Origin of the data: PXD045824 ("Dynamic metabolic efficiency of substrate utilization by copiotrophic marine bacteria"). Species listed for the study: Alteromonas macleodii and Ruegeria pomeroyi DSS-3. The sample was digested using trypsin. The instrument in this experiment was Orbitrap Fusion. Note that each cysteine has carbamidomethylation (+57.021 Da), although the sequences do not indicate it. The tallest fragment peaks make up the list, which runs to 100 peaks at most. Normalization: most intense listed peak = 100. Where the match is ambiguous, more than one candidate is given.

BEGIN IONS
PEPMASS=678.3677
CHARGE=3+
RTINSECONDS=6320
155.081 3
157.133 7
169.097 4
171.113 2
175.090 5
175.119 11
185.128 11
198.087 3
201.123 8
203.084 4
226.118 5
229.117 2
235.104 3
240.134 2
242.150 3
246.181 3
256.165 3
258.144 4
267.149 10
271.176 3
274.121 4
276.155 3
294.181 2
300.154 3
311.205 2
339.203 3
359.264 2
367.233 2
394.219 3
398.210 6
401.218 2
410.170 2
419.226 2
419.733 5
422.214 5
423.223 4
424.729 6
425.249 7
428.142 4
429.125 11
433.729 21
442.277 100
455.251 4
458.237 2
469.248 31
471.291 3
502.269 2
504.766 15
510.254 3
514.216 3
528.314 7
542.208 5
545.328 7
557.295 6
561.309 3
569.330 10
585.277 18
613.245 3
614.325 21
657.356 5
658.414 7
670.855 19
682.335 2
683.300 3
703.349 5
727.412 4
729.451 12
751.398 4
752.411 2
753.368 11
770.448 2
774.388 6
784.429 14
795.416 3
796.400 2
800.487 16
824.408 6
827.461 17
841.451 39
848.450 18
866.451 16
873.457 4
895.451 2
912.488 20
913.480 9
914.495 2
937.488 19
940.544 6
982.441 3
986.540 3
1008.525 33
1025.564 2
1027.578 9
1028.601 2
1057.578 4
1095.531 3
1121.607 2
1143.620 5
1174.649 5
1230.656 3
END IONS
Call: AAAAHYPALAALAGGIGDPAVR (near certain)
Calculated mass: 2032.0854 Da
Mass error: -2.0 ppm
Intensity explained: 54%
Cleavages seen: 14 of 21
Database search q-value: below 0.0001
Organism: Ruegeria pomeroyi
Precursor neutral mass: 2032.081 Da
Order taken from the database: A1-H5, G17-D18, P19-V21
Fragment annotation:
mz,ion
175.12,y1
442.28,y4
614.33,y6
727.41,y7
784.43,y8
841.45,y9
912.49,y10
1025.56,y11
422.21,b5
585.28,b6
682.34,b7
753.37,b8
866.45,b9
433.73,b9++
937.49,b10
469.25,b10++
1008.53,b11
504.77,b11++
1121.61,b12
561.31,b12++
425.25,y4-NH3
394.22,a5
157.13,int. AL-CO
169.10,int. PA
171.11,int. GI
185.13,int. AL
242.15,int. LAG
256.17,int. ALA